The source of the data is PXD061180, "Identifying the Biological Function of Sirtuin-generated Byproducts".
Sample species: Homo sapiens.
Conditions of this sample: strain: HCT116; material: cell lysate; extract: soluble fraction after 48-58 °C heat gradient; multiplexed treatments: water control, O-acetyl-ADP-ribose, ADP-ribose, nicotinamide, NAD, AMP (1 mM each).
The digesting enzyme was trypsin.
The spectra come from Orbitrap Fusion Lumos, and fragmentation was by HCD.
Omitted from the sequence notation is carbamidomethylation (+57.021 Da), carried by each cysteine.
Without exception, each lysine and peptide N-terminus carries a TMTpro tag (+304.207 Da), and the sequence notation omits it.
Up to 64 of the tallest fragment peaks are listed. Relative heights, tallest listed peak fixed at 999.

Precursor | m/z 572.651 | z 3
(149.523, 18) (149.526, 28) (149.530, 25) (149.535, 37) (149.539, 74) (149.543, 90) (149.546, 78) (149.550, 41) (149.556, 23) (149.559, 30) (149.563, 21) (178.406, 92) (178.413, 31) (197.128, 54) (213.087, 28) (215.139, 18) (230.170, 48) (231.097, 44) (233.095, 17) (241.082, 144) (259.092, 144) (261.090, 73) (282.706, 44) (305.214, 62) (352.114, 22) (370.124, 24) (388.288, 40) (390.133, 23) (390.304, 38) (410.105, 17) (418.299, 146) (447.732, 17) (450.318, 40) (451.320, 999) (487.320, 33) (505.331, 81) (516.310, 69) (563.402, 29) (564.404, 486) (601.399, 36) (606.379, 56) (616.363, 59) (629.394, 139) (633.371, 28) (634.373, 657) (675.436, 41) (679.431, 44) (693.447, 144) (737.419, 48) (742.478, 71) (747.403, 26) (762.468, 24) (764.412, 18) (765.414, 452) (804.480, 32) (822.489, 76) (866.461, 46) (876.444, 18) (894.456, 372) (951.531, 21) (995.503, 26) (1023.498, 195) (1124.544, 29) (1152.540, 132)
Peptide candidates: {"ISEMEEELK": "very high, 99%"}
Molecular formula: C62[13C]14H128N12[15N]4O25S; Matched intensity: 78%; Cleavages seen: 8 of 8; Protein match: Protein phosphatase 1 regulatory subunit 12A (PPP1R12A, O14974); Taxon: Homo sapiens; Stretches of unproven order: none
Explained peaks: y1 451.320 | b3 634.373 | y2 564.404 | b4 765.414 | b5 894.456 | b6 1023.498 | b1 418.299 | internal-EE-H2O 241.082 | internal-EE 259.092 | y3 693.447 | b7 1152.540 | b2 505.331 | y4 822.489 | internal-EM 261.090 | cleaved tag 305.214 | b3-H2O 616.363 | a3 606.379 | a4 737.419 | a5 866.461 | internal-EE-CO 231.097 | y2²⁺ 282.706 | y3-H2O 675.436 | a1 390.304 | b2-H2O 487.320 | y4-H2O 804.480 | a7 1124.544 | a6 995.503 | b4-H2O 747.403 | internal-EME 390.133 | y5 951.531 | b5-H2O 876.444 | internal-EM-CO 233.095